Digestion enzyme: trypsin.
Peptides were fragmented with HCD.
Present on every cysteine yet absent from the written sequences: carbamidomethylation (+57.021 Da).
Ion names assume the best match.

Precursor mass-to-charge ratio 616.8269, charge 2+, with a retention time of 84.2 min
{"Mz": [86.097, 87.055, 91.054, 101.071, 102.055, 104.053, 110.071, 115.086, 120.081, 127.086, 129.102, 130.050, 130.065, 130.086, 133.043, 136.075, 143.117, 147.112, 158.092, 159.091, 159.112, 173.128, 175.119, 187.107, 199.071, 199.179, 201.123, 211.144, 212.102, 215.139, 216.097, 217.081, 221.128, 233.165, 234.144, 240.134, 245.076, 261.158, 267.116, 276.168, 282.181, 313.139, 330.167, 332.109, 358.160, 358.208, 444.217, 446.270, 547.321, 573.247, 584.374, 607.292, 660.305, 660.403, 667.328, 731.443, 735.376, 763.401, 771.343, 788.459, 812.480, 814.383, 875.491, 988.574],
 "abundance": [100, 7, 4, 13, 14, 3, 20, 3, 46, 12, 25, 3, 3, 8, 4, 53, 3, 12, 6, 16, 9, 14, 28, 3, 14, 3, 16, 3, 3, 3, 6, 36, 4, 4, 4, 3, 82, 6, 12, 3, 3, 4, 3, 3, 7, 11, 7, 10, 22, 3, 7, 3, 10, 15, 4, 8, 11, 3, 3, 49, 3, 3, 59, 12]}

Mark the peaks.
175.119 y1 +R; 276.168 y2 +T; 446.270 y4 +GL; 547.321 y5 +T; 660.403 y6 +L; 731.443 y7 +A; 788.459 y8 +G; 875.491 y9 +S; 988.574 y10 +L; 245.076 b2 +N(deam)E; 358.160 b3 +L; 573.247 b6 +SGA; 158.092 y1-NH3; 217.081 a2; 330.167 a3; 173.128 int LS-CO; 201.123 int LS; 215.139 int LT; 216.097 int SGA; 86.097 imm(L/I); 102.055 imm(E)

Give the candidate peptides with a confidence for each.
N(deam)ELSGALTGLTR
Match confidence: 99%

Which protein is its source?
Threonine--tRNA ligase 1, cytoplasmic (TARS1, P26639), residues 443 to 454.

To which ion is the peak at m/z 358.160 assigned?
That's b3 at m/z 358.160, in other words the first 3 residues (NEL), charge 1+.

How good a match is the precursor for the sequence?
-1.3 ppm, based on a calculated m/z of 616.8277.